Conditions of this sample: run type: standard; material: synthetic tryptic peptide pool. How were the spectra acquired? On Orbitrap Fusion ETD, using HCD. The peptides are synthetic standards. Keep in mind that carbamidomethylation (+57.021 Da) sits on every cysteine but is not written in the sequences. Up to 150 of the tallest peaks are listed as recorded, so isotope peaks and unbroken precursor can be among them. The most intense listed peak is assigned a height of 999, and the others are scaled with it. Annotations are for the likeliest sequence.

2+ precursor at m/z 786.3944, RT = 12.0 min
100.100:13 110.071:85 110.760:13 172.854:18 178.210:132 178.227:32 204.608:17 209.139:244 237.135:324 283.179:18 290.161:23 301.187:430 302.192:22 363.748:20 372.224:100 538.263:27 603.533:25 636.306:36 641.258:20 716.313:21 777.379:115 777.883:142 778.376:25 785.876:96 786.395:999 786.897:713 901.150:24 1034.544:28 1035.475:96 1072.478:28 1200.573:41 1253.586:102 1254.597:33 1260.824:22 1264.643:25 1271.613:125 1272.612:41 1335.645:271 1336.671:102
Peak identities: 301.19 = y3 +PGK; 372.22 = y4 +A; 1034.54 = y9; 1264.64 = y11 +TE; 1335.65 = y12 +A; 237.14 = b2 +HV; 538.26 = b5 +ATE; 1072.48 = b9; 1200.57 = b10 +K; 1271.61 = b11 +A; 636.31 = b11²⁺; 283.18 = y3-H2O; 290.16 = b3-H2O; 1253.59 = b11-H2O; 209.14 = a2; 777.38 = precursor-H2O²⁺; 777.88 = precursor-NH3²⁺; 786.40 = precursor²⁺; 110.07 = Imm-H; 302.19 = y3 iso1; 778.38 = precursor-NH3²⁺ iso1; 786.90 = precursor²⁺ iso1; 1254.60 = b11-H2O iso1; 1272.61 = b11 iso1
ID: HVATEYQENKAPGK 0.90
Modifications: none
Elemental formula: C68H106N20O23
Calculated mass: 1570.7740 Da
Precursor error: +0.2 ppm
Share of listed intensity explained: 86%
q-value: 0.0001
Neutral mass: 1570.774 Da
Order taken from the database: H1-V2, T4-E5, Y6-N9, P12-K14